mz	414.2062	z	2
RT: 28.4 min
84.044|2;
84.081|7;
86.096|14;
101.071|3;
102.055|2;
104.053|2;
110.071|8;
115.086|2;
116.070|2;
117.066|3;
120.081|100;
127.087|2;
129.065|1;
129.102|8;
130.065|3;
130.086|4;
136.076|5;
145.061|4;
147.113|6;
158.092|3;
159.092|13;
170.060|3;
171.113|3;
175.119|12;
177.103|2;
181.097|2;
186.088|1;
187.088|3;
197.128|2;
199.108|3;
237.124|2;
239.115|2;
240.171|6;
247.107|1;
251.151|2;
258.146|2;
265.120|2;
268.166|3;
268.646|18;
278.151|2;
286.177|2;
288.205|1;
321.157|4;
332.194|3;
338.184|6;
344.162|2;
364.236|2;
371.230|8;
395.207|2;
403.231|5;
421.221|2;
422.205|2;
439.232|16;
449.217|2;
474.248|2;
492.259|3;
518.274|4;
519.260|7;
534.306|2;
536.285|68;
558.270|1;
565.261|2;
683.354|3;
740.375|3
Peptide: SGFPTYR, 99%
PTMs: none; Formula: C38H54N10O11; Theoretical neutral mass: 826.3974 Da; Precursor mass error: +0.6 ppm; Matched intensity: 66%; Cleavages seen: 6 of 6; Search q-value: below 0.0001; Residues whose order the peaks leave open: none
Peak assignments: 175.12: y(1), 338.18: y(2), 439.23: y(3), 536.29: y(4), 268.65: y(4)(2+), 683.35: y(5), 740.38: y(6), 145.06: b(2), 158.09: y(1)-17, 321.16: y(2)-17, 421.22: y(3)-18, 422.21: y(3)-17, 518.27: y(4)-18, 519.26: y(4)-17, 117.07: a(2), 171.11: int(PT-28), 181.10: int(PT-18), 199.11: int(PT), 237.12: int(TY-28), 247.11: int(TY-18), 265.12: int(TY), 120.08: immonium F, 136.08: immonium Y

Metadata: The sample derives from Toxoplasma gondii ME49. Recorded for this sample: strain: ME49; extract: in-gel tryptic digest. Digestion was done with trypsin. The experiment used Orbitrap Eclipse as its mass spectrometer.